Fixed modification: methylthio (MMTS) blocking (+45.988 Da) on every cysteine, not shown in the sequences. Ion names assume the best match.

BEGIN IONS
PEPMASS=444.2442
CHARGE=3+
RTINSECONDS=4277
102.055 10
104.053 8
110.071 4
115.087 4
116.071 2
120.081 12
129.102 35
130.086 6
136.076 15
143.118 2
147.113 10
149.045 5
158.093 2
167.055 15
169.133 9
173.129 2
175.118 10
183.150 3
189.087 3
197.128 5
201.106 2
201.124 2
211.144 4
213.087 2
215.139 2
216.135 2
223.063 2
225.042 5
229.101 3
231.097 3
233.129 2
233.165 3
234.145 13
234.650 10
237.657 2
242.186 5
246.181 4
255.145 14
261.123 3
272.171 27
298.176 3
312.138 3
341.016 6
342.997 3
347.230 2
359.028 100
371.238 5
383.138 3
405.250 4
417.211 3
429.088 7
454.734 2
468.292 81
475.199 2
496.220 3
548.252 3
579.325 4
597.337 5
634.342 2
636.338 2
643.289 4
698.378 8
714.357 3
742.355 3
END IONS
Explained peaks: 468.292 is y4; 272.171 is y2; 136.076 is Imm-Y; 255.145 is y2-NH3; 234.650 is y4(2+); 102.055 is Imm-E; 175.118 is y1; 104.053 is Imm-M; 698.378 is y6; 597.337 is y5; 371.238 is y3; 242.186 is b2; 579.325 is y5-H2O; 405.250 is b3; 454.734 is y8-H2O(2+); 158.093 is y1-NH3
Suggested sequence: LKYPMTEPVPR
Probability: 99%
Modified residues: none
Formula: C61H99N15O16S
Error: -0.5 ppm
Bonds covered: 8 of 10
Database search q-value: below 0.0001
Taxon: Saccharomyces cerevisiae
Measured neutral mass: 1329.711 Da
Order not fixed by the main ion series: L1-K2, P4-M5

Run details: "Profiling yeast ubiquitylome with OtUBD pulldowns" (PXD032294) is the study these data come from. In terms of species, the sample is from Saccharomyces cerevisiae. The sample: material: whole cell lysate, affinity pulldown eluate; medium: YPD; time: mid-exponential phase. Digest: trypsin. Data acquired on Q Exactive.